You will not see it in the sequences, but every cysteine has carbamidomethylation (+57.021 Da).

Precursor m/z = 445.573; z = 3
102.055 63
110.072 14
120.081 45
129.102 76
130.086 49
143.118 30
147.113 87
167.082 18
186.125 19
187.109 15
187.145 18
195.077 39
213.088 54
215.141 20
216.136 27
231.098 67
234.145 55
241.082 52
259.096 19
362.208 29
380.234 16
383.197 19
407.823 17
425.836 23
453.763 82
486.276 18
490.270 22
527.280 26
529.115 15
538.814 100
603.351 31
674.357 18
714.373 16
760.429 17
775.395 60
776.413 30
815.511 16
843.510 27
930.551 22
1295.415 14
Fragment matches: 147.113 = y1+ +K | 234.145 = y2+ +S | 362.208 = y4+ +GA | 490.270 = y6+ +GA | 603.351 = y7+ +I | 380.234 = y8++ +R | 453.763 = y9++ +F | 538.814 = y11++ +GL | 259.096 = b2+ +EE | 129.102 = y1-H2O+ | 130.086 = y1-NH3+ | 216.136 = y2-H2O+ | 241.082 = b2-H2O+ | 714.373 = b6-H2O+ | 102.055 = a1+ | 231.098 = a2+ | 120.081 = imm. F
Peptide: EEGLFRIGAGASK, 99%
Calculated mass: 1333.6990 Da
Organism: Homo sapiens
Precursor neutral mass: 1333.697 Da
Residues whose order the peaks leave open: G3-L4, G8-A9, G10-A11

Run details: Sample from Homo sapiens. For digestion, trypsin was used. Fragmentation type: HCD.